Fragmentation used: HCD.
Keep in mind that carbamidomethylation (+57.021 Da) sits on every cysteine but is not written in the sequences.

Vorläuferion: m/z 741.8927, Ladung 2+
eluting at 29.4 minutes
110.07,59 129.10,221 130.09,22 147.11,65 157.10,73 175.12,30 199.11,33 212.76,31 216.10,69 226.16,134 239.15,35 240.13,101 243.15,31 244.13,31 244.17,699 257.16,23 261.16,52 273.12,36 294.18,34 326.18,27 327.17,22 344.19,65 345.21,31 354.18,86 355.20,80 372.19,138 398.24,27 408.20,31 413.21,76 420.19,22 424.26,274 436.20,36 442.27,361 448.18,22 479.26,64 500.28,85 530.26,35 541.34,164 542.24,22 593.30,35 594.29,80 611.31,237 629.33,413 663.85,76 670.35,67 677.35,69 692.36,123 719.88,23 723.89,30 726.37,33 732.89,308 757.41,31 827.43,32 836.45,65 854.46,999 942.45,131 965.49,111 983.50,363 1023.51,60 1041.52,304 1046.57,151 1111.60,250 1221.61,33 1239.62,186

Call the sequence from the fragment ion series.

Precursor record: m/z 741.8927 | charge 2+ | neutral mass 1481.771 Da.

With water plus a proton (19.018) as the starting point, the y ladder from the C-terminus reads:
y1 147.11: +128.09 = K
y2 244.17: +97.06 = P
y3 345.21: +101.04 = T
y4 442.27: +97.06 = P
y5 541.34: +99.07 = V
y7 757.41: +216.07 = a gap, perhaps D + T, or E + S
y8 854.46: +97.05 = P
y9 983.50: +129.04 = E
y10 1111.60: +128.10 = K
From: last y ion; to: whole peptide (MH+); difference: 371.18 = unidentified residues

From the N-terminus, the b series, with one proton (1.007) as its origin:
b ion 157.10: +156.09 = a gap, perhaps R, or G + V
b ion 244.13: +87.03 = S
b ion 372.19: +128.06 = Q
b ion 500.28: +128.09 = K
b ion 629.33: +129.05 = E
b ion 726.37: +97.04 = P
b ion 942.45: +216.08 = a gap, perhaps D + T, or E + S
b ion 1041.52: +99.07 = V
b ion 1239.62: +198.10 = a gap, perhaps P + T
Remaining mass between the last b ion and MH+ - H2O: 225.15 = a gap, perhaps K + P

Sequence with mass gaps: (156.09 Da)SQKEP(216.08 Da)VPTPK.

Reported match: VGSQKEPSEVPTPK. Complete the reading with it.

VG accounts for the 156.09 gap (calc. 156.090).
SE accounts for the 216.08 gap (calc. 216.075).
The peptide's calculated mass is 1481.773 Da.

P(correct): 99%
What each peak is: 854.46 is y8, 244.17 is y2, 629.33 is b6, 983.50 is y9, 442.27 is y4, 732.89 is parent-H2O++, 1041.52 is b10, 424.26 is y4-H2O, 1111.60 is y10, 611.31 is b6-H2O, 129.10 is a2, 1239.62 is b12, 541.34 is y5, 372.19 is b4, 226.16 is y2-H2O, 942.45 is b9, 692.36 is y13++, 965.49 is y9-H2O, 354.18 is b4-H2O, 500.28 is b5, 355.20 is int(KEP), 413.21 is int(PSEV), 663.85 is y12++, 157.10 is b2, 216.10 is int(SQ), 344.19 is a4, 836.45 is y8-H2O, 147.11 is y1, 1023.51 is b10-H2O, 273.12 is int(GSQ), 726.37 is b7, 199.11 is int(PT), 1221.61 is b12-H2O, 345.21 is y3, 757.41 is y7, 244.13 is b3, 257.16 is int(QK), 130.09 is y1-NH3